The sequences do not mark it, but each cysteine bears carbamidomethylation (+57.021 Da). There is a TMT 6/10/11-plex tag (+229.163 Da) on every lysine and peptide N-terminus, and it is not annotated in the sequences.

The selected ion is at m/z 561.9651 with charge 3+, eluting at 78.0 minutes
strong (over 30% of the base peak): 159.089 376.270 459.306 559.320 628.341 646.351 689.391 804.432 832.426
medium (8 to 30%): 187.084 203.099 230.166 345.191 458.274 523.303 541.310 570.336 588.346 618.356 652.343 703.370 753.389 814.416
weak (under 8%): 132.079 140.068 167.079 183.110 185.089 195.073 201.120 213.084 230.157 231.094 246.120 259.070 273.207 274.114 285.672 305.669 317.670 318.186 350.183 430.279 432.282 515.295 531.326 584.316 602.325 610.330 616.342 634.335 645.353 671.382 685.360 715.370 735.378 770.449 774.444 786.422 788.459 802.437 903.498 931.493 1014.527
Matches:
* DLTSWVTEM(+15.99)K (confident, 99%)
Formula: C69[13C]8H124N14[15N]2O23S
Theoretical neutral mass: 1682.8955 Da
Error: -13.1 ppm
Share of listed intensity explained: 84%
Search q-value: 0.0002
Source protein: Spectrin alpha chain, non-erythrocytic 1 (Sptan1, P16546)
Protein positions: 372-381
Taxon: Mus musculus
Measured neutral mass: 1682.873 Da
Stretches of unproven order: none
Annotated peaks:
159.089 → immonium W
183.110 → internal VT-H2O
201.120 → internal VT
203.099 → internal TE-CO
213.084 → internal TE-H2O
230.166 → tag ion
231.094 → internal TE
246.120 → internal SW-CO
274.114 → internal SW
317.670 → y3-H2O^2+
345.191 → b1
376.270 → y1
430.279 → a2
458.274 → b2
459.306 → y2-CH4SO
523.303 → y2
531.326 → a3
541.310 → b3-H2O
559.320 → b3
588.346 → y3-CH4SO
618.356 → a4
628.341 → b4-H2O
634.335 → y3-H2O
646.351 → b4
652.343 → y3
689.391 → y4-CH4SO
735.378 → y4-H2O
753.389 → y4
788.459 → y5-CH4SO
804.432 → a5
814.416 → b5-H2O
832.426 → b5
903.498 → a6
931.493 → b6
1014.527 → b7-H2O

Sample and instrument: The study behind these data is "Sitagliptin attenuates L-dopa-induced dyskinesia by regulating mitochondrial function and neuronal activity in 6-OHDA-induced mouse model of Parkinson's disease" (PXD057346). The sample is from Mus musculus. The study tests whether sitagliptin, an antidiabetic drug, reduces L-dopa-induced dyskinesia in a mouse model of Parkinson's disease made by unilateral 6-OHDA lesion. Lesioned mice received L-dopa with vehicle or with sitagliptin for 11 days, and striatal proteomes were compared by TMT 11-plex labelling with high-pH fractionation. The sample: run type: fraction series; material: striatum; mixed conditions: vehicle + L-dopa and sitagliptin + L-dopa; fraction: fraction 05. Cleavage enzyme: trypsin. Spectra were recorded on Orbitrap Exploris 240 using HCD fragmentation.